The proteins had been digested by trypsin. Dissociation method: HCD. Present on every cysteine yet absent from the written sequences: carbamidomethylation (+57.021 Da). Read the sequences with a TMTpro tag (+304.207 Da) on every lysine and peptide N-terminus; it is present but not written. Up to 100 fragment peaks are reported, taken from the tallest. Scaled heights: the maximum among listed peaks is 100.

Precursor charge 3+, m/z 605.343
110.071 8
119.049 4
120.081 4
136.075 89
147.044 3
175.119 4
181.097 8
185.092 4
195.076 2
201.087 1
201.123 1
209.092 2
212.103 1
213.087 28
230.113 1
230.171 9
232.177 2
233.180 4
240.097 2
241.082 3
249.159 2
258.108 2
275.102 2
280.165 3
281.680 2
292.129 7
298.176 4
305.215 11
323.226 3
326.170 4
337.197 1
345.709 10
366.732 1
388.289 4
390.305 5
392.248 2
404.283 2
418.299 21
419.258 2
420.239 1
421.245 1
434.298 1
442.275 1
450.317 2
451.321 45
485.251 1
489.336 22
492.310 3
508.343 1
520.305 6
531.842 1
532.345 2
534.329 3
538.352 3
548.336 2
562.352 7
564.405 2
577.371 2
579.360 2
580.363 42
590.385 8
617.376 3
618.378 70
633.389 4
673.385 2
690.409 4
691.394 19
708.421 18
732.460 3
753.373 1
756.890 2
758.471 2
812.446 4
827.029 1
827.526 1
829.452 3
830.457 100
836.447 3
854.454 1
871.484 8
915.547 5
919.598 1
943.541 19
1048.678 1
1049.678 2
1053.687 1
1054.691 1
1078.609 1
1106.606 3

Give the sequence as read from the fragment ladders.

Precursor m/z 605.343 at 3+ works out to 1813.007 Da neutral mass.

Beginning at water plus a proton (19.018), read the y ions from the C-terminus:
y1 451.321: +432.303 = K(+304.21)
y2 580.363: +129.042 = E
y3 708.421: +128.058 = Q
y4 871.484: +163.063 = Y
Whole peptide (MH+) minus the last y ion: 942.53 = a gap, not read here

b fragments, read from the N-terminus, starting with one proton (1.007):
b1 418.299: +417.292 = L/I with the terminal +304.21
b2 489.336: +71.037 = A
b3 618.378: +129.042 = E
b5 830.457: +212.079 = a gap that could be D + P
b6 943.541: +113.084 = L/I
b7 1106.606: +163.065 = Y
Final b -> MH+ less water: 689.40 = a gap, not read here

That gives LAE[212.079]LYQEK; these steps do not settle the rest. Mass does not tell L from I, so L stands for either.

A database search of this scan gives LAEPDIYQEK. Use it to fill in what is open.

212.079 = PD (calculated 212.080)
Peptide mass: 1813.012 Da (calculated).

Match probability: 99%
Peaks accounted for: 136.075 imm Y, 185.092 PD-CO internal, 201.087 AE internal, 213.087 PD internal, 230.113 QE-CO internal, 240.097 QE-H2O internal, 258.108 QE internal, 281.680 y2-H2O^2, 292.129 YQ internal, 305.215 tag ion, 326.170 PDI internal, 345.709 y3-H2O^2, 390.305 a1, 418.299 b1, 434.298 y1-NH3, 451.321 y1, 489.336 b2, 562.352 y2-H2O, 580.363 y2, 590.385 a3, 618.378 b3, 690.409 y3-H2O, 691.394 y3-NH3, 708.421 y3, 812.446 b5-H2O, 830.457 b5, 854.454 y4-NH3, 871.484 y4, 915.547 a6, 943.541 b6, 1078.609 a7, 1106.606 b7